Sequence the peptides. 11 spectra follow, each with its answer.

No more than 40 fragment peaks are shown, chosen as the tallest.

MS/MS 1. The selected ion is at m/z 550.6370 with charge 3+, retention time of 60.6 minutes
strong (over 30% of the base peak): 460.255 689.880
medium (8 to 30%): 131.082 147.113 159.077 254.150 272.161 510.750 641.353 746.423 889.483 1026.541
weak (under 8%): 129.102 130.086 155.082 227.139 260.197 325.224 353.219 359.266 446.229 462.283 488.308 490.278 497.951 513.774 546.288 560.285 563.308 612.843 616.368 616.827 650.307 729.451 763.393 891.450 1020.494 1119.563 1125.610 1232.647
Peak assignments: {"129.102": "y1-H2O", "130.086": "y1-NH3", "131.082": "a2", "147.113": "y1", "155.082": "PG internal", "159.077": "b2", "254.150": "b3-H2O", "260.197": "y2", "272.161": "b3", "353.219": "PGVV internal", "359.266": "y3", "460.255": "y12 3+", "488.308": "y4", "490.278": "PGVVH internal", "497.951": "y13 3+", "513.774": "y8 2+", "563.308": "y9 2+", "612.843": "y10 2+", "616.368": "y5", "641.353": "y11 2+", "650.307": "PGVVHC(+57.02) internal", "689.880": "y12 2+", "729.451": "y6", "746.423": "y13 2+", "889.483": "y7", "1026.541": "y8", "1125.610": "y9"}
Proposed peptides:
1) SALPGVVHC(+57.02)LQEVLK - confident
PTMs: carbamidomethylation on C9 | Elemental formula: C73H124N20O21S | Precursor error: -4.8 ppm | Source protein: Retinol-binding protein 3 (RBP3, P10745) | Taxon: Homo sapiens

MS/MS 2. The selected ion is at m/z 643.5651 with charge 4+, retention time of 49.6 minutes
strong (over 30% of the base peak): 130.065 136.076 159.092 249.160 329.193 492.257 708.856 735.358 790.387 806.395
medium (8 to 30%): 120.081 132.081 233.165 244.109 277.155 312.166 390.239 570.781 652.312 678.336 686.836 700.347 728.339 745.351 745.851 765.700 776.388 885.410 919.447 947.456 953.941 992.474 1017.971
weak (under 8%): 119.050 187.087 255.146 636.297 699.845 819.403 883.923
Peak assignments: {"120.081": "F immonium", "136.076": "Y immonium", "159.092": "W immonium", "244.109": "GW internal", "249.160": "a2", "255.146": "y2-NH3", "277.155": "b2", "312.166": "y3-NH3", "329.193": "y3", "390.239": "b3", "492.257": "y4", "636.297": "y16 3+", "678.336": "y5", "699.845": "b12-H2O 2+", "700.347": "b12-NH3 2+", "708.856": "b12 2+", "735.358": "y6", "765.700": "y19 3+", "790.387": "b13 2+", "806.395": "y7", "885.410": "y15 2+", "947.456": "b16 2+", "953.941": "y16 2+", "992.474": "y8", "1017.971": "y17 2+"}
Proposed peptides:
1) YILFQHGGRDTQYWAGWYGPR - confident
PTMs: none | Elemental formula: C122H163N33O30 | Precursor error: +2.7 ppm | Source protein: F-box only protein 6 (FBXO6, Q9NRD1) | Taxon: Homo sapiens

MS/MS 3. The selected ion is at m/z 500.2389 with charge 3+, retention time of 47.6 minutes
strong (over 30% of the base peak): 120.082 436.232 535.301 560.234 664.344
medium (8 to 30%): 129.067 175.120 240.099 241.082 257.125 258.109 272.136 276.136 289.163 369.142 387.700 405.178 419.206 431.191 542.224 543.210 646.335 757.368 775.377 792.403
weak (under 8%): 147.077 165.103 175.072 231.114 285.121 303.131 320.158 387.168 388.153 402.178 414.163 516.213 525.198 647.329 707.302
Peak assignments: {"120.082": "F immonium", "147.077": "a2", "175.072": "b2", "175.120": "y1", "240.099": "QE-H2O internal", "257.125": "QQ internal", "258.109": "QE internal", "272.136": "y2-NH3", "276.136": "FQ internal", "285.121": "b3-H2O", "289.163": "y2", "303.131": "b3", "387.168": "QEF-H2O internal", "387.700": "y6-H2O 2+", "405.178": "QEF internal", "414.163": "b4-NH3", "419.206": "y3-NH3", "431.191": "b4", "436.232": "y3", "535.301": "y4", "542.224": "b5-H2O", "543.210": "b5-NH3", "560.234": "b5", "646.335": "y5-H2O", "664.344": "y5", "707.302": "b6", "775.377": "y6-NH3", "792.403": "y6"}
Proposed peptides:
1) SSQQEFQEVFNR - confident
PTMs: none | Elemental formula: C64H95N19O23 | Precursor error: +6.7 ppm | Source protein: ATPase family gene 2 protein homolog B (AFG2B, Q9BVQ7) | Taxon: Homo sapiens

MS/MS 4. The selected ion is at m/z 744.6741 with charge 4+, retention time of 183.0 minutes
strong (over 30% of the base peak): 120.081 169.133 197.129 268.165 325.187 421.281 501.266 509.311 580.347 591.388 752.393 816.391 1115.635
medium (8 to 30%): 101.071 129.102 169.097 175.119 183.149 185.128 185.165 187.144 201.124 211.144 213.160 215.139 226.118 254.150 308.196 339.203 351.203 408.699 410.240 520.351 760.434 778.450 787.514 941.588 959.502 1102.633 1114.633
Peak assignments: {"101.071": "Q immonium", "129.102": "y1-H2O", "169.097": "b2", "268.165": "PAV internal", "308.196": "PPI internal", "325.187": "PVQ internal", "339.203": "b4", "408.699": "y7 2+", "410.240": "b5", "421.281": "PPII internal", "501.266": "y4", "509.311": "b6", "520.351": "PPIIV internal", "580.347": "b7", "591.388": "PPIIVA internal", "752.393": "y7-CH4SO", "760.434": "b9-H2O", "778.450": "b9", "816.391": "y7", "1102.633": "b12"}
Proposed peptides:
1) APAVAVAPTPVQPPIIVAPVATVPAM(+15.99)PQEK - probable
PTMs: oxidation on M26 | Elemental formula: C137H227N33O38S | Precursor error: +3.6 ppm | Source protein: Ribosome-binding protein 1 (RRBP1, Q9P2E9) | Taxon: Homo sapiens

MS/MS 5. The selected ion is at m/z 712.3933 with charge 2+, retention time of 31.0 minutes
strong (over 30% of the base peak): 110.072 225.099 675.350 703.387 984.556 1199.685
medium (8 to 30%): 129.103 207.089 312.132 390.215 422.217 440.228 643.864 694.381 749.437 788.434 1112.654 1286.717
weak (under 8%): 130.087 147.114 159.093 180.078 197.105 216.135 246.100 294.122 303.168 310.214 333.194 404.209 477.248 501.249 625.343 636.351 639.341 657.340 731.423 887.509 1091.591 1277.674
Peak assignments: {"110.072": "H immonium", "129.103": "y1-H2O", "130.087": "y1-NH3", "147.114": "y1", "159.093": "W immonium", "197.105": "a2", "207.089": "b2-H2O", "216.135": "SK internal", "225.099": "b2", "294.122": "b3-H2O", "303.168": "SSK internal", "310.214": "PVL internal", "312.132": "b3", "333.194": "y2", "390.215": "y3", "422.217": "b4-H2O", "440.228": "b4", "477.248": "y4", "636.351": "b6", "639.341": "b12 2+", "643.864": "y12 2+", "657.340": "y6-H2O", "675.350": "y6", "703.387": "prec-H2O 2+", "731.423": "b7-H2O", "749.437": "b7", "788.434": "y7", "887.509": "y8", "984.556": "y9", "1091.591": "b11", "1112.654": "y10", "1199.685": "y11", "1277.674": "b12", "1286.717": "y12"}
Proposed peptides:
1) HSSKPVLPTSGWK - confident
PTMs: none | Elemental formula: C65H102N18O18 | Precursor error: +7.1 ppm | Source protein: Myotubularin-related protein 12 (MTMR12, Q9C0I1) | Taxon: Homo sapiens

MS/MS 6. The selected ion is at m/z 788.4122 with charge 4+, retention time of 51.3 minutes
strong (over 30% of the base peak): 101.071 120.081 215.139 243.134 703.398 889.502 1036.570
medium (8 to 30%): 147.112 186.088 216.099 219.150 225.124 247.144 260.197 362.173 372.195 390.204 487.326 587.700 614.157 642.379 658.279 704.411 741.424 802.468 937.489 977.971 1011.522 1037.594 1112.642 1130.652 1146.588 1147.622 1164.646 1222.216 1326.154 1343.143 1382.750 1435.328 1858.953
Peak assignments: {"101.071": "Q immonium", "120.081": "F immonium", "147.112": "y1", "186.088": "GQ internal", "215.139": "a2", "216.099": "QS internal", "219.150": "FV-CO internal", "225.124": "b2-H2O", "243.134": "b2", "247.144": "FV internal", "260.197": "y2", "362.173": "FVD internal", "372.195": "b3-H2O", "390.204": "b3", "487.326": "y4", "703.398": "y6", "802.468": "y7", "889.502": "y8", "1036.570": "y9", "1164.646": "y10", "1858.953": "b17"}
Proposed peptides:
1) ELFVDSGLLRPMVEGQSQQFSVSENLLK - probable
PTMs: none | Elemental formula: C139H224N36O45S | Precursor error: +4.1 ppm | Source protein: Thyroglobulin (TG, P01266) | Taxon: Homo sapiens

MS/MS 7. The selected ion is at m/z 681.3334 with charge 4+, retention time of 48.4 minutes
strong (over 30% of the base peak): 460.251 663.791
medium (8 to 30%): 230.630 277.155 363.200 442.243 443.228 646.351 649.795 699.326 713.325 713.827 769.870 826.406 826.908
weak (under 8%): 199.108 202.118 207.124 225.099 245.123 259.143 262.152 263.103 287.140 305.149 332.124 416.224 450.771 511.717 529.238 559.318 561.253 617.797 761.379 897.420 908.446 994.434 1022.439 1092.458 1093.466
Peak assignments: {"199.108": "PT internal", "225.099": "SH internal", "230.630": "y4 2+", "245.123": "y2-NH3", "262.152": "y2", "263.103": "FD internal", "277.155": "a2", "287.140": "b2-H2O", "305.149": "b2", "363.200": "y3", "442.243": "y4-H2O", "443.228": "y4-NH3", "460.251": "y4", "529.238": "b4", "559.318": "y5", "646.351": "y6", "663.791": "b11 2+", "713.325": "b12 2+", "713.827": "b12 2+ isotope", "761.379": "y7", "769.870": "b13 2+", "826.406": "b14 2+", "826.908": "b14 2+ isotope", "908.446": "y8", "1092.458": "b9", "1093.466": "b9 isotope"}
Proposed peptides:
1) (+42.01)-YVSHFETEGPHVLLYFDSVPTSR - confident
PTMs: acetylation on the N-terminus | Elemental formula: C126H180N30O38 | Precursor error: -1.1 ppm

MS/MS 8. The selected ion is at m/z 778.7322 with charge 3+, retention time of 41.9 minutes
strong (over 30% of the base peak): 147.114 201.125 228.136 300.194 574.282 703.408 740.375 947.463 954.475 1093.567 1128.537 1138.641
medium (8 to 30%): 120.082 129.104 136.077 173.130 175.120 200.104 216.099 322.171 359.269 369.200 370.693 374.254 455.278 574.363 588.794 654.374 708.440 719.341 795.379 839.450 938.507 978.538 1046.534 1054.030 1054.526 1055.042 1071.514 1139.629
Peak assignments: {"120.082": "F immonium", "129.104": "y1-H2O", "147.114": "y1", "359.269": "y3", "455.278": "b4", "574.363": "y5", "654.374": "b6", "703.408": "y6", "978.538": "y8", "1054.030": "y19 2+", "1054.526": "y19 2+ isotope", "1071.514": "b10", "1093.567": "y9", "1128.537": "b11"}
Proposed peptides:
1) ARVQAQSTNDGLDFQESQLVK - confident
PTMs: none | Elemental formula: C98H160N30O36 | Precursor error: +5.8 ppm | Source protein: Sialidase-2 (NEU2, Q9Y3R4) | Taxon: Homo sapiens

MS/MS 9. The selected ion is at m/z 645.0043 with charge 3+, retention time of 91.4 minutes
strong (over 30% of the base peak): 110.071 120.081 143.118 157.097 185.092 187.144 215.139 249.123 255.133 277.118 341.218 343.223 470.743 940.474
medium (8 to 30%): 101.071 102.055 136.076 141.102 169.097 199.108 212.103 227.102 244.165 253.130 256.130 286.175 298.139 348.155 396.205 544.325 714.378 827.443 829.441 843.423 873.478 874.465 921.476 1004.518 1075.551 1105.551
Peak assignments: {"101.071": "Q immonium", "102.055": "E immonium", "110.071": "H immonium", "120.081": "F immonium", "157.097": "a2", "185.092": "b2", "244.165": "y2", "256.130": "b3", "341.218": "y3", "827.443": "y7", "874.465": "y16 2+", "1105.551": "b11"}
Proposed peptides:
1) SPAGSIVHELNPNFQPPK with an M+1 precursor - probable
PTMs: none | Elemental formula: C87H134N24O26 | Source protein: Asparagine--tRNA ligase, cytoplasmic (NARS1, O43776) | Taxon: Homo sapiens

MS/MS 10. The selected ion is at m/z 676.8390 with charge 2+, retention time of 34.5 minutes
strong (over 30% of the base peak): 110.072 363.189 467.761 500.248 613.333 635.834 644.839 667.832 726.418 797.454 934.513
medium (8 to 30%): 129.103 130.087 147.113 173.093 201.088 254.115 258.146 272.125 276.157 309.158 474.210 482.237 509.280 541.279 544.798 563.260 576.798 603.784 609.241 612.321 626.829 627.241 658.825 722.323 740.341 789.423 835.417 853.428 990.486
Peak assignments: {"110.072": "H immonium", "129.103": "y1-H2O", "130.087": "y1-NH3", "147.113": "y1", "173.093": "a2", "201.088": "b2", "254.115": "b3-H2O", "258.146": "y2-H2O", "272.125": "b3", "276.157": "y2", "363.189": "y3", "467.761": "y8 2+", "482.237": "y4-H2O", "500.248": "y4", "509.280": "y9-CH4SO 2+", "541.279": "y9 2+", "544.798": "y10-CH4SO 2+", "563.260": "b6-CH4SO", "576.798": "y10 2+", "603.784": "b11 2+", "612.321": "y11 2+", "613.333": "y5", "644.839": "prec-CH4SO 2+", "667.832": "prec-H2O 2+", "726.418": "y6", "740.341": "b7", "789.423": "b8-CH4SO", "797.454": "y7", "835.417": "b8-H2O", "853.428": "b8", "934.513": "y8", "990.486": "b9"}
Proposed peptides:
1) EAAM(+15.99)HALLHSEK - confident
PTMs: oxidation on M4 | Elemental formula: C57H93N17O19S | Precursor error: +5.9 ppm | Source protein: ATPase family gene 2 protein homolog B (AFG2B, Q9BVQ7) | Taxon: Homo sapiens

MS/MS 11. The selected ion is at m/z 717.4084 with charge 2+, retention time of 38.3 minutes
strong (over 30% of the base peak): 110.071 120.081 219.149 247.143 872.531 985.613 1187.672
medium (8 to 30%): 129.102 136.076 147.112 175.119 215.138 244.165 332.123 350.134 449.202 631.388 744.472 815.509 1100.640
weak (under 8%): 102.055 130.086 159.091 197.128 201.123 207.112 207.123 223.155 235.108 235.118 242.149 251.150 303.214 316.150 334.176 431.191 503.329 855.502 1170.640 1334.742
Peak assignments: {"120.081": "F immonium", "175.119": "y1", "201.123": "SL internal", "207.112": "FS-CO internal", "219.149": "a2", "235.108": "FS internal", "242.149": "IQ internal", "247.143": "b2", "303.214": "y2", "316.150": "SDI internal", "332.123": "FSD-H2O internal", "334.176": "b3", "350.134": "FSD internal", "431.191": "b4-H2O", "449.202": "b4", "503.329": "y4", "631.388": "y5", "744.472": "y6", "815.509": "y7", "855.502": "y8-NH3", "872.531": "y8", "985.613": "y9", "1100.640": "y10", "1170.640": "y11-NH3", "1187.672": "y11", "1334.742": "y12"}
Proposed peptides:
1) VFSDIGAIQSLKR - confident
PTMs: none | Elemental formula: C64H108N18O19 | Precursor error: -1.1 ppm | Source protein: NAD(+) hydrolase SARM1 (SARM1, Q6SZW1) | Taxon: Homo sapiens

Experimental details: Sample organism: Homo sapiens. Cleaved with trypsin. Tandem mass spectra were obtained by HCD.